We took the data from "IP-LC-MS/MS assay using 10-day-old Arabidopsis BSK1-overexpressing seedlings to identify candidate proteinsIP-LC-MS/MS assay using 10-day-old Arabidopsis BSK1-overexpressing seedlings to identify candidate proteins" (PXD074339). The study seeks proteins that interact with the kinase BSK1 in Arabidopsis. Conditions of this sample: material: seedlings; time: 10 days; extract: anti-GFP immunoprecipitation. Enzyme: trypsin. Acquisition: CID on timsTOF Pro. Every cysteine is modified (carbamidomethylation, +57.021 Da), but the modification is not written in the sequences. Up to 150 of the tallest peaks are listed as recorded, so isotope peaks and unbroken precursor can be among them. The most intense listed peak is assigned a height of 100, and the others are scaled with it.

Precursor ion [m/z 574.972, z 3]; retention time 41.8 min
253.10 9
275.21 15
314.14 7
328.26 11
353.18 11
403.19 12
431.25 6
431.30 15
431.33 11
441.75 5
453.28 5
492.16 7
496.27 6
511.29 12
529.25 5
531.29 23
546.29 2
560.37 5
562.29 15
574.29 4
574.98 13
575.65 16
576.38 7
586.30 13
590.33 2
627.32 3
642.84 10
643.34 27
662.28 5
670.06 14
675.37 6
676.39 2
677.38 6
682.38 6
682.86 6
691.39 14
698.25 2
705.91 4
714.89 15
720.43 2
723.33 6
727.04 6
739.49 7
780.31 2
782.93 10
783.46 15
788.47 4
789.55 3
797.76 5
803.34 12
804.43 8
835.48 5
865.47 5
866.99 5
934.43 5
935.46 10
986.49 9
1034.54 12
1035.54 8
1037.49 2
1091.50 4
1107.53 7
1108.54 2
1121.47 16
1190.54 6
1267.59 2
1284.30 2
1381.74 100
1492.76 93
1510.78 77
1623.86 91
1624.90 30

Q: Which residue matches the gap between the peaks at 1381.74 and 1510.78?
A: Peak-to-peak difference 129.04; matches glutamate (E), residue mass 129.04.

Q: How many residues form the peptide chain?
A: The peptide has 15 residues.

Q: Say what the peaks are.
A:
275.21: y2 +KK
431.30: y4 +GV
675.37: y6 +DE
788.47: y7 +L
1034.54: y9 +DM
586.30: y10²⁺ +H
642.84: y11²⁺ +L
1381.74: y12 +P
1510.78: y13 +E
1623.86: y14 +L
804.43: b7
935.46: b8 +M
682.38: y12-H2O²⁺
682.86: y12-NH3²⁺
1492.76: y13-H2O
253.10: int HD
453.28: int LEPL
1035.54: y9 iso1

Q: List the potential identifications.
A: VLEPLHDMLDEGVKK, probability 0.99

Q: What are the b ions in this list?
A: b7 and b8.